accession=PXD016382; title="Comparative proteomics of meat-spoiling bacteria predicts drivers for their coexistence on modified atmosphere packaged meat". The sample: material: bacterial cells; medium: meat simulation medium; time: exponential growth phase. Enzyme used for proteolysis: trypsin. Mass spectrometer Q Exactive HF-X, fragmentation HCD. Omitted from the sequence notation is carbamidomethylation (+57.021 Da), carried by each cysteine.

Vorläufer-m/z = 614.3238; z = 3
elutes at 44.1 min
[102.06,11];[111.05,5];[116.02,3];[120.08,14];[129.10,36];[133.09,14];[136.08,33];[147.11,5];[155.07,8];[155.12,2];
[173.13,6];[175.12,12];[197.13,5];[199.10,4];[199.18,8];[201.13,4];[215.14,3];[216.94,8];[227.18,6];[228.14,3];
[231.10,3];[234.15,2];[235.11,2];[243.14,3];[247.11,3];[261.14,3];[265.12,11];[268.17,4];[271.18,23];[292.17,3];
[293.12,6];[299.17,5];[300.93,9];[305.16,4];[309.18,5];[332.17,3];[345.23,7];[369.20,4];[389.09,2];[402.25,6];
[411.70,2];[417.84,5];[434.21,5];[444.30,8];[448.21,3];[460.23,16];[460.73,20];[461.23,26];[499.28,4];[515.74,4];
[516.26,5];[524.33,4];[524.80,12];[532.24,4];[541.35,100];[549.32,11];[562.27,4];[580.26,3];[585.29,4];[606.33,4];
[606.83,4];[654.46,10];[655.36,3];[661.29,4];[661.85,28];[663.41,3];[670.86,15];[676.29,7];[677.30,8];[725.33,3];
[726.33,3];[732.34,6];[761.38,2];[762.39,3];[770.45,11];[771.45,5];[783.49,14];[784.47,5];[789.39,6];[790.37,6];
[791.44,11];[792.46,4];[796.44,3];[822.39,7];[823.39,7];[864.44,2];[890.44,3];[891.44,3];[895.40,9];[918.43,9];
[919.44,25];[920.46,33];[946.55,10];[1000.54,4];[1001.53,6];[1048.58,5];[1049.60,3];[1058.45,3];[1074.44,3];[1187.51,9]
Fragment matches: 175.12 y1 | 345.23 y3 | 444.30 y4 | 541.35 y5 | 271.18 y5^2 | 783.49 y7 | 946.55 y8 | 864.44 y14^2 | 201.13 b2 | 732.34 b6 | 895.40 b7 | 448.21 b7^2 | 1187.51 b9 | 524.33 y5-NH3 | 173.13 a2 | 268.17 internal-PVA | 580.26 internal-KCQY | 102.06 immonium E | 136.08 immonium Y
Proposed sequence: ISDKCQYYEIPVAVR [confident]
Mods: only the fixed ones
Monoisotopic mass: 1839.9189 Da
Error: +16.6 ppm
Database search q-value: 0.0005
Protein match: Ribosomal protein eL8/eL30/eS12/Gadd45 domain-containing protein (CKN69_09475, A0A2R8A0G6)
Species: Carnobacterium divergens
Stretches of unproven order: D3-Q6, A13-V14